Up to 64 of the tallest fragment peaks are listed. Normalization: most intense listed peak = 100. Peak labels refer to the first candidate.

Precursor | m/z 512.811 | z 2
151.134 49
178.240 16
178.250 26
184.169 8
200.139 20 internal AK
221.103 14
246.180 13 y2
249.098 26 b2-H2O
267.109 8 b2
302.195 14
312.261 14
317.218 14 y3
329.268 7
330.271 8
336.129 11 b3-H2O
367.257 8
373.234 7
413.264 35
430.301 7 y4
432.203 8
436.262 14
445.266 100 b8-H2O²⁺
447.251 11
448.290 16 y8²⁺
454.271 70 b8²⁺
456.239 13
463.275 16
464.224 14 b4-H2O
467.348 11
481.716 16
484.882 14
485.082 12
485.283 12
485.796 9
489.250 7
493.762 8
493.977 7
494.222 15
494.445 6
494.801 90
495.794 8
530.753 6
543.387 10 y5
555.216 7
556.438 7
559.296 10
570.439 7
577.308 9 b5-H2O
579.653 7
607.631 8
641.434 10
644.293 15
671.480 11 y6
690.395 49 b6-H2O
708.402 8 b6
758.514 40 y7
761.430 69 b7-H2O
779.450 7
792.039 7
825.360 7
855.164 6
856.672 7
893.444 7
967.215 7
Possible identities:
  EHSKLIAKV (prob. 99%)
Modified residues: none
Elemental formula: C46H81N13O13
Calculated mass: 1023.6077 Da
Bond coverage: 8 of 8
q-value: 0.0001
Organism: Homo sapiens
Neutral mass: 1023.607 Da

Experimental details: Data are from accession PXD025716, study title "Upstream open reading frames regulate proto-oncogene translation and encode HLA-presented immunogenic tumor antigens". Origin (species): Homo sapiens. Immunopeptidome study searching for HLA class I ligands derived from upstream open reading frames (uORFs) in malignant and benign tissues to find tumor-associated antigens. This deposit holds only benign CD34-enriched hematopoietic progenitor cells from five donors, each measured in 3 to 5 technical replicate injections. Recorded for this sample: material: CD34-enriched hematopoietic progenitor cells from mobilized blood; clinical group: benign (no hematological malignancy); extract: HLA class I peptides (W6/32 immunoaffinity); method: nano-LC-MS/MS, Orbitrap Fusion Lumos, CID, positive. The peptides were analyzed without enzymatic digestion. The method of fragmentation was CID.